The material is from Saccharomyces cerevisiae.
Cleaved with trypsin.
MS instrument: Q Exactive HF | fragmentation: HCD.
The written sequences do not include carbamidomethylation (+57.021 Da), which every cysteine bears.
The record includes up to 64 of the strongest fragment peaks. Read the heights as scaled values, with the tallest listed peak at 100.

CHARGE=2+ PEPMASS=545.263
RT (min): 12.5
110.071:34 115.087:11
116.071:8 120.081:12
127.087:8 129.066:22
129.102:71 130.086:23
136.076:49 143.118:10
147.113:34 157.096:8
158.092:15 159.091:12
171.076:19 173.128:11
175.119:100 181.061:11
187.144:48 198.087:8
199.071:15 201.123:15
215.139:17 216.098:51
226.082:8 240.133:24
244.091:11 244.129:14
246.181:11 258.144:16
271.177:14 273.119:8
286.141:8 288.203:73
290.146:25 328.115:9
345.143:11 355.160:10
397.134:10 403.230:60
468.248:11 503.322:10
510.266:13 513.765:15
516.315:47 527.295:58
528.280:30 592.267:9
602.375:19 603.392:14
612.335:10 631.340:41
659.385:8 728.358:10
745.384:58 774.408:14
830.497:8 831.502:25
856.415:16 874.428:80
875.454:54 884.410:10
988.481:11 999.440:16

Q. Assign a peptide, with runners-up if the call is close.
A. TNENDILDR [high]

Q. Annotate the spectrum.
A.
y1-NH3: 158.092
y1: 175.119
b2-H2O: 198.087
b2-NH3: 199.071
b2: 216.098
y2-NH3: 273.119
y2: 290.146
b3-NH3: 328.115
b3: 345.143
y3: 403.230
y4: 516.315
y5: 631.340
y6-NH3: 728.358
y6: 745.384
y7-H2O: 856.415
y7: 874.428

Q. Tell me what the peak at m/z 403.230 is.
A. The peak at m/z 403.230 comes from y3, that is, the last 3 residues (LDR), charge 1+.